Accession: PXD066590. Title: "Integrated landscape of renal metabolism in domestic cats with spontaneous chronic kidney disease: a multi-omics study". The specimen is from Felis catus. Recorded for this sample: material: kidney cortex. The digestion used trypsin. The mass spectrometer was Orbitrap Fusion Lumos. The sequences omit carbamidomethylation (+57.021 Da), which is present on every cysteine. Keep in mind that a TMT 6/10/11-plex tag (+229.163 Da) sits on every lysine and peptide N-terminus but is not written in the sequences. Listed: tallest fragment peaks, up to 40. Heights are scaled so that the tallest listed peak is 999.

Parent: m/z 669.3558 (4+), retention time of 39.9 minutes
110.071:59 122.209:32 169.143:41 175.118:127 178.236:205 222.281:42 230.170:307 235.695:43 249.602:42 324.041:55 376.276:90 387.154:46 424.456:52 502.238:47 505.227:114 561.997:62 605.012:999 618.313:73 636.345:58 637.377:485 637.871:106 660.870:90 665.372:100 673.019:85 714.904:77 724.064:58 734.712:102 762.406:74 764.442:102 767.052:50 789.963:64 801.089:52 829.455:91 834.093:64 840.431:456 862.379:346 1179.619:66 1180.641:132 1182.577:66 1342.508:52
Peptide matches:
1. CDLEDERVVGKEQGQNLAR - 0.99
Modifications: only the fixed ones
Elemental formula: C105[13C]8H190N32[15N]2O38S
Precursor mass error: +1.2 ppm
Intensity explained: 52%
Bonds covered: 11 of 18
Residues whose order the peaks leave open: E4-D5, G10-Q13, G14-Q15, N16-A18
Ions assigned:
110.071 59 unknown
122.209 32 unknown
169.143 41 unknown
175.118 127 y1+
178.236 205 unknown
222.281 42 unknown
230.170 307 whole tag
235.695 43 unknown
249.602 42 unknown
324.041 55 unknown
376.276 90 unknown
387.154 46 unknown
424.456 52 unknown
502.238 47 unknown
505.227 114 b2+
561.997 62 y13+++
605.012 999 y14+++
618.313 73 b3+
636.345 58 unknown
637.377 485 unknown
637.871 106 unknown
660.870 90 unknown
665.372 100 y10++
673.019 85 b13+++
714.904 77 y11++
724.064 58 y17+++
734.712 102 b15+++
762.406 74 y18+++
764.442 102 y12++
767.052 50 unknown
789.963 64 unknown
801.089 52 unknown
829.455 91 unknown
834.093 64 b18+++
840.431 456 unknown
862.379 346 b5+
1179.619 66 unknown
1180.641 132 unknown
1182.577 66 unknown
1342.508 52 unknown